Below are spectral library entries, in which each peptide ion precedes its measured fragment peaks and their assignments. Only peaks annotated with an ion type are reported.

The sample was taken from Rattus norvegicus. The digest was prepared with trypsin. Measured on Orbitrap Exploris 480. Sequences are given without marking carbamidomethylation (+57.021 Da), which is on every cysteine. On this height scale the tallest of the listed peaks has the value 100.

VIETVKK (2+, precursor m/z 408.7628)
129.102 = 100 "y1-H2O+"
130.086 = 23 "y1-NH3+"
147.113 = 21 "y1+"
185.165 = 49 "a2+"
213.160 = 9 "b2+"
275.207 = 13 "y2+"
359.228 = 4 "y6++"
475.323 = 6 "y4+"
604.366 = 38 "y5+"
717.449 = 14 "y6+"
Posterior probability: 95%

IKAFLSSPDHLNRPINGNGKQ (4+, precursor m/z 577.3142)
120.081 = 100 "immonium F"
147.076 = 94 "y1+"
242.186 = 24 "b2+"
313.223 = 11 "b3+"
332.196 = 16 "y3+"
616.323 = 15 "y17+++"
997.517 = 24 "y18++"
1088.567 = 11 "y20-NH3++"
1210.666 = 19 "y11+"
1347.724 = 37 "y12+"
1559.806 = 39 "y14+"
1646.838 = 20 "y15+"
1733.869 = 73 "y16+"
1846.952 = 36 "y17+"
Posterior probability: 99%